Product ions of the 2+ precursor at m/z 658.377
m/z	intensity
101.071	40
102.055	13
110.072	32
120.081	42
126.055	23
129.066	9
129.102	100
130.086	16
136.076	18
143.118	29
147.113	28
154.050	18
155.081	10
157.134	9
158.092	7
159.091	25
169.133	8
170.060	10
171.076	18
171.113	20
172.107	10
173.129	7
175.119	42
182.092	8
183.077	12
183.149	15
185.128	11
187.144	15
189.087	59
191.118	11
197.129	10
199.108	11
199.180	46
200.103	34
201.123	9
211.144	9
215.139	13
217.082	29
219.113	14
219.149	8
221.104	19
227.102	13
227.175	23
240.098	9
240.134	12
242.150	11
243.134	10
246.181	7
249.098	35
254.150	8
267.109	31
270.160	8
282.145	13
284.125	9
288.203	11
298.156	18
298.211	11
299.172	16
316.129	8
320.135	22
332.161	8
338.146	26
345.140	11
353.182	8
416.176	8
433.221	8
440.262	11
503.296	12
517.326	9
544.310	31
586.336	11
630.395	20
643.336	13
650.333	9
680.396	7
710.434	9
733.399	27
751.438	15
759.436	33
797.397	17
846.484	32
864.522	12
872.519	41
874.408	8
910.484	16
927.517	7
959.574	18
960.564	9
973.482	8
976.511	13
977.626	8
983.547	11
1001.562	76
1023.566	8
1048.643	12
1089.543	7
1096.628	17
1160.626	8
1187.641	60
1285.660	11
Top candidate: KWEIELQTLR (fairly high, 90%)
Molecular formula: C60H98N16O17
Bond coverage: 7 of 9
Taxon: Homo sapiens
Observed mass: 1314.739 Da
Fragment ions: Imm-Q 101.07 | Imm-E 102.06 | y1-NH3 158.09 | Imm-W 159.09 | y1 175.12 | y2 288.20 | b2-NH3 298.16 | y5 630.40 | y6 759.44 | y7 872.52 | y8-H2O 983.55 | y8 1001.56 | y9 1187.64

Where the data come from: Sample: Homo sapiens. VCaP cells lysed in 5% SDS, trypsin digestion (S-trap), high-pH reverse phase fractionation into 6 fractions, 2 h nanoLC-MS/MS on Q Exactive Plus, label-free quantification with MaxQuant. Sample conditions: strain: VCaP; material: prostate cancer cell line. Protease for the digest: trypsin. Spectra from Q Exactive Plus, fragmentation method HCD.